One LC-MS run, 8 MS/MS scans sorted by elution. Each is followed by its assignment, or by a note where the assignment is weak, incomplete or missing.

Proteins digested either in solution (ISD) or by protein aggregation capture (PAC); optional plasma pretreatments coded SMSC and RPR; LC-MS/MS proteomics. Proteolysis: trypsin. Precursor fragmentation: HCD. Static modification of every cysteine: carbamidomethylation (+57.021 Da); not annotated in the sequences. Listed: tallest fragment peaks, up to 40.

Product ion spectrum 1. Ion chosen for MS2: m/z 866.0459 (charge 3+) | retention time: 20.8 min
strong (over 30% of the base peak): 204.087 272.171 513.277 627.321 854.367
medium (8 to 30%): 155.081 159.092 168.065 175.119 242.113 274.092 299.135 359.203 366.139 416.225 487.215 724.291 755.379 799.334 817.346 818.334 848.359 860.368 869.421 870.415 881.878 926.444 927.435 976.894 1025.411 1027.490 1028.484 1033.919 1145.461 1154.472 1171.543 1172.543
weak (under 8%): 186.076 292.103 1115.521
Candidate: not identified

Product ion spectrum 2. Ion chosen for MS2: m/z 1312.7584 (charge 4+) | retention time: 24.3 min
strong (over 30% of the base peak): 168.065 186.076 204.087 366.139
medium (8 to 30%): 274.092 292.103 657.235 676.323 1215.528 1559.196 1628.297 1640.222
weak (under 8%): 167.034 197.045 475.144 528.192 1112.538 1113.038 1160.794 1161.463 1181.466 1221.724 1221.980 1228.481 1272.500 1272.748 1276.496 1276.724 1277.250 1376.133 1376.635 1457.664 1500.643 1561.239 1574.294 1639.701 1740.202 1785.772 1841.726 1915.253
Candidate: no confident match

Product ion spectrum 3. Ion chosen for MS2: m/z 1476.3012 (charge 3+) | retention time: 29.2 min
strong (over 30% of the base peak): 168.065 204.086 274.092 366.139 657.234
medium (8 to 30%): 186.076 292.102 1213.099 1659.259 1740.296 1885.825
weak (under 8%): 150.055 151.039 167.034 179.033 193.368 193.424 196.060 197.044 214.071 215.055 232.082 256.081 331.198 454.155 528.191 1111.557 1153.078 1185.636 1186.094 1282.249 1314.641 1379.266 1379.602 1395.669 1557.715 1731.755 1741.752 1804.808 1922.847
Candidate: no peptide assigned

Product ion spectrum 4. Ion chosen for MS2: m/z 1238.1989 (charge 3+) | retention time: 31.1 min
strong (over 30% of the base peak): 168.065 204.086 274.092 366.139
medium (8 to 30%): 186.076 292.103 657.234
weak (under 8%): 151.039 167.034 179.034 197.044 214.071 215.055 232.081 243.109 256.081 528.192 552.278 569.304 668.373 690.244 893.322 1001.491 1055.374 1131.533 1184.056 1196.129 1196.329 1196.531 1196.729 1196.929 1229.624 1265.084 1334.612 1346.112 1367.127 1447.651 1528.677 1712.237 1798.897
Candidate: no reliable match

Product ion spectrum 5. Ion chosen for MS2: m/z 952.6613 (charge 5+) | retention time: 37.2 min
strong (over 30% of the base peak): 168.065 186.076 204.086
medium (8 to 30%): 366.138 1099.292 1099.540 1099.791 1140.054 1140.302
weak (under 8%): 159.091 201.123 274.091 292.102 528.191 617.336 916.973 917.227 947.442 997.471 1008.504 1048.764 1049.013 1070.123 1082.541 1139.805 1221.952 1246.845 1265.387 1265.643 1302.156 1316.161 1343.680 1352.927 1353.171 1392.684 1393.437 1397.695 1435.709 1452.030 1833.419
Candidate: no peptide assigned

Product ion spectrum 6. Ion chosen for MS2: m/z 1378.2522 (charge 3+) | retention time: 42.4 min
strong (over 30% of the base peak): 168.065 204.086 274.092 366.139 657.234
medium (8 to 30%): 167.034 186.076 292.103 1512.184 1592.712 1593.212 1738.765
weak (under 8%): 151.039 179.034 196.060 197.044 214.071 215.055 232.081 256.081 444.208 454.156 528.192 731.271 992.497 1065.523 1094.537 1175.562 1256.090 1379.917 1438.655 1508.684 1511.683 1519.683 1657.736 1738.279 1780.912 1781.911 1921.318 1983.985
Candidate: not identified

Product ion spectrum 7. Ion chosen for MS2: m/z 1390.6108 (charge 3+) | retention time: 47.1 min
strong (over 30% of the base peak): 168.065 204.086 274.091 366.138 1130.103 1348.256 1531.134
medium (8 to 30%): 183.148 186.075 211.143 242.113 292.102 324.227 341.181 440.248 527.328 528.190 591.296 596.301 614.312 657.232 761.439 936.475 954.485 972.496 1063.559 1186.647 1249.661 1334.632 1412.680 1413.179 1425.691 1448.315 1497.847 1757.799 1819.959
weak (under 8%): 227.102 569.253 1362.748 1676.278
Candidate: unassigned

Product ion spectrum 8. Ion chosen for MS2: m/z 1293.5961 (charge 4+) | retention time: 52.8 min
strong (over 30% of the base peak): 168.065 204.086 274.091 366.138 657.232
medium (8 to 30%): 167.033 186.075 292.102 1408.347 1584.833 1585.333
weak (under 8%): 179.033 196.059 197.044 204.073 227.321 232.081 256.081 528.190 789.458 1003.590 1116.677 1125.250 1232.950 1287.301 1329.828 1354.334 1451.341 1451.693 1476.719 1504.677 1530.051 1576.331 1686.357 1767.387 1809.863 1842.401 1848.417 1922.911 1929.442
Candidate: no confident match